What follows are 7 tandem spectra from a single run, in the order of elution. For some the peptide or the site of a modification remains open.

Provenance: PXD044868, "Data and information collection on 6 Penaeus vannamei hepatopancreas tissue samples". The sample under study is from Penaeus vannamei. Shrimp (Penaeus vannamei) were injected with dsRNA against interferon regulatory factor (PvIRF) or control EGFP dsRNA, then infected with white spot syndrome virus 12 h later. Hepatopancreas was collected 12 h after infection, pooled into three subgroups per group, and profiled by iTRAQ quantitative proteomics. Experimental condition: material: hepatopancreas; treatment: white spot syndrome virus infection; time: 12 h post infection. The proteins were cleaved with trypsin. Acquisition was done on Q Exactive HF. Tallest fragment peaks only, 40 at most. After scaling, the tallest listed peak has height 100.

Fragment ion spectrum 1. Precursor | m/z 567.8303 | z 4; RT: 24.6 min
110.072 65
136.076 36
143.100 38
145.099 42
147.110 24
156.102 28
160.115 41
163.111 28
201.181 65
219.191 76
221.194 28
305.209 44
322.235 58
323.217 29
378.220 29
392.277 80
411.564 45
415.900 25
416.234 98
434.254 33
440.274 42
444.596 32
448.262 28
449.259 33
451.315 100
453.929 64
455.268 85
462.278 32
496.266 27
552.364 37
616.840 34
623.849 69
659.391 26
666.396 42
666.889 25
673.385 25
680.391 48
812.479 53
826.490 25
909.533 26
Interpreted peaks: no ion series assigned
Best match: no confident match

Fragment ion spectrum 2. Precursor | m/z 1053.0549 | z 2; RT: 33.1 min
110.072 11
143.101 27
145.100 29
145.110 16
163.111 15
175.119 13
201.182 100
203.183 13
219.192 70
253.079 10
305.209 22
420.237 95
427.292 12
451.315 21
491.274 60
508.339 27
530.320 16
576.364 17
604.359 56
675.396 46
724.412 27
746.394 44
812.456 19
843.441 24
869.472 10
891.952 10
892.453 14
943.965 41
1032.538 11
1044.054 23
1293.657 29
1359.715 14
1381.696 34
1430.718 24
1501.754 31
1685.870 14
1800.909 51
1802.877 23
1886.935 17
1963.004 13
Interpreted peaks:
451.315,y1
508.339,y2
724.412,y4
1293.657,y9
1430.718,y10
1501.754,y11
1685.870,y13
843.441,y13++
420.237,b1
491.274,b2
604.359,b3
675.396,b4
812.456,b5
869.472,b6
1032.538,b7
1381.696,b10
576.364,a3
1044.054,precursor-H2O++
110.072,immonium H
305.209,tag ion
Best match: (itraq8)-DAIAHGYIVDSEGK(itraq8) + a sodium ion in place of a proton (+21.982 Da) (site open)
Estimated confidence: fairly high, 90%

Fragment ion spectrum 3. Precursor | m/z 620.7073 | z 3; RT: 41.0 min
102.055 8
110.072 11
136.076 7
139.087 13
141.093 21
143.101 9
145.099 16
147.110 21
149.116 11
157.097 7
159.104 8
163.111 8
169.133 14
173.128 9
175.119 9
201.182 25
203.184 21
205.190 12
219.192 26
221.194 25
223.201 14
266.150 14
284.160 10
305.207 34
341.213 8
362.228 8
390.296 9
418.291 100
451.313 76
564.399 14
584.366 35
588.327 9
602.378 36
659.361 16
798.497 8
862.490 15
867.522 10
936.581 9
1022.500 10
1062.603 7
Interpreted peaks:
451.313,y1
564.399,y2
862.490,y5
1062.603,y7
418.291,b1
602.378,b3
798.497,b5
584.366,b3-H2O
867.522,b6-H2O
390.296,a1
266.150,int. SPV-H2O
284.160,int. SPV
Best match: (itraq8)-LPSPVSLNSN(-nh3)IK(itraq8)
Estimated confidence: very low, 35%
Also possible: (itraq8)-LPSPVSLN(-nh3)SNIK(itraq8) [very low, 35%]
The doubt is over which residue is modified.

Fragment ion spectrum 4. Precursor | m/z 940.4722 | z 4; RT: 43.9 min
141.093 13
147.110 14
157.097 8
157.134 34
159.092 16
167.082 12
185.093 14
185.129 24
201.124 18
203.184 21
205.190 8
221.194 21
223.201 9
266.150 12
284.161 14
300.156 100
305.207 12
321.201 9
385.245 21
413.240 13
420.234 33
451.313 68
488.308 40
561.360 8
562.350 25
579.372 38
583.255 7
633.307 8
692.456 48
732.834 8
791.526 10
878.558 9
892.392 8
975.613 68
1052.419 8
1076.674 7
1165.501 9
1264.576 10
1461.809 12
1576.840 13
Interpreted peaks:
451.313,y1
579.372,y2
692.456,y3
791.526,y4
878.558,y5
975.613,y6
488.308,y6++
1076.674,y7
185.129,b2
300.156,b3
413.240,b4
732.834,b15++
562.350,y2-NH3
1576.840,y13-H2O
157.134,a2
385.245,a4
157.097,int. PS-CO
167.082,int. PS-H2O
185.093,int. PS
266.150,int. PSV-H2O
284.161,int. PSV
159.092,immonium W
Best match: AIDIPAQGHAASGDC(cam)IVSGWGTTSEGGSTPSVLQK(itraq8)
Estimated confidence: fairly high, 90%
Chemical formula: C153[13C]7H256N45[15N]O56S | Error: +1.9 ppm | Matched intensity: 73%

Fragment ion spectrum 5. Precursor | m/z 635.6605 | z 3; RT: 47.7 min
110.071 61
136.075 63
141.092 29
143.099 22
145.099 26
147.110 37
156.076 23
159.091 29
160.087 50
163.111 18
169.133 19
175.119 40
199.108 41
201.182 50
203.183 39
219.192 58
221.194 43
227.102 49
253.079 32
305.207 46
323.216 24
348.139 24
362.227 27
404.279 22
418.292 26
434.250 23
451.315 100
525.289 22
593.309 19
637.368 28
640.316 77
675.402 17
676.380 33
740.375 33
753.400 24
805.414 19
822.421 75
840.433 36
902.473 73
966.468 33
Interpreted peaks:
175.119,y1
593.309,y5
740.375,y6
966.468,y8
362.227,b1
525.289,b2
640.316,b3
753.400,b4
840.433,b5
805.414,y7-CH4SO
822.421,b5-H2O
136.075,immonium Y
305.207,tag ion
Best match: (itraq8)-GYDLSVPEFSAM(ox)IR
Estimated confidence: high, 99%
Chemical formula: C78[13C]7H133N20[15N]O26S | Error: -3.1 ppm | Matched intensity: 34%

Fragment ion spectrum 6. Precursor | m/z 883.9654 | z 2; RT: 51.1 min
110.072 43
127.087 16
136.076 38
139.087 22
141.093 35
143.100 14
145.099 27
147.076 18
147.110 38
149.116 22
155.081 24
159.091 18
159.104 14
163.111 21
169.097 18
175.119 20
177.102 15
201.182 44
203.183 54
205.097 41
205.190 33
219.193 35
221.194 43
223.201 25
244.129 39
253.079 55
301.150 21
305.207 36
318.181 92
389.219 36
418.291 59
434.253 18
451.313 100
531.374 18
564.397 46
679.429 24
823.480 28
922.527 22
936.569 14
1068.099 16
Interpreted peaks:
451.313,y1
564.397,y2
679.429,y3
922.527,y5
205.097,b2
318.181,b3
389.219,b4
177.102,a2
159.091,immonium W
Best match: GFLAINNDGWDLK(itraq8)
Estimated confidence: high, 99%
Chemical formula: C74[13C]7H123N20[15N]O23 | Error: -8.1 ppm | Matched intensity: 30%

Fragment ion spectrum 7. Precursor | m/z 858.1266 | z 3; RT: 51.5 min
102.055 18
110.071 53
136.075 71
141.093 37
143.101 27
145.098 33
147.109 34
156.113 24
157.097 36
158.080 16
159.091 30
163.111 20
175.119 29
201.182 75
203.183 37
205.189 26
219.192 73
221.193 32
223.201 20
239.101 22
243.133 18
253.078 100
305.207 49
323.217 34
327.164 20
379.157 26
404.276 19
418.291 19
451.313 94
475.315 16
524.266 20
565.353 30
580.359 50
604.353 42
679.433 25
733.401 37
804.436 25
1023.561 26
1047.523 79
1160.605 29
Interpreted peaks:
451.313,y1
580.359,y2
679.433,y3
1023.561,y6
475.315,b2
604.353,b3
733.401,b4
804.436,b5
1047.523,b7
1160.605,b8
102.055,immonium E
Best match: (itraq8)-GLEEAQDILEFN(deam)TQVEK(itraq8)
Estimated confidence: medium, 75%
Also possible: (itraq8)-GLEEAQDILEFNTQ(deam)VEK(itraq8) [very low, 15%]; (itraq8)-GLEEAQDILEFNTQVEK(itraq8) at M+1 [very low, 5%]